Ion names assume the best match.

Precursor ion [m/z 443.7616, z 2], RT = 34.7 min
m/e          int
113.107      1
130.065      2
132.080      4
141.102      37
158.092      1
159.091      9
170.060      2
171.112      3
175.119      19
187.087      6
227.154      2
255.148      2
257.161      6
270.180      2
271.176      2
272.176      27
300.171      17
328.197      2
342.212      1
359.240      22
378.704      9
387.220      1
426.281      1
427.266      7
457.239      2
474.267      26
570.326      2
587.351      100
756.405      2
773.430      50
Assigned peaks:
mz,ion
587.351,y5
773.430,y6
272.176,a2
474.267,y4
359.240,y3
175.119,y1
300.171,b2
159.091,Imm-W
378.704,y6-NH3++
570.326,y5-NH3
457.239,y4-NH3
271.176,y2-NH3
756.405,y6-NH3
158.092,y1-NH3
342.212,y3-NH3
387.220,y6++
Putative peptide: IWLDALR
Estimated confidence: 99%
PTMs: none
Monoisotopic mass: 885.5072 Da
Precursor mass error: +1.6 ppm
Intensity explained: 79%
Cleavages seen: 5 of 6
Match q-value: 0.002
Protein: Transporter, hydrophobe/amphiphile efflux-1 (HAE1) family (Amuc_2030, B2UP69)
Taxon: Akkermansia muciniphila
Observed mass: 885.509 Da
Order not fixed by the main ion series: A5-L6

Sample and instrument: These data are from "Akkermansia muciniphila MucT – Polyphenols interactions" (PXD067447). The sample was taken from Akkermansia muciniphila ATCC BAA-835. Sample details: strain: MucT (ATCC BAA-835); material: cells; medium: basal medium; treatment: vehicle control; time: 21 h. Digestion enzyme: trypsin. Spectra were acquired by HCD fragmentation; the instrument was Orbitrap Exploris 480.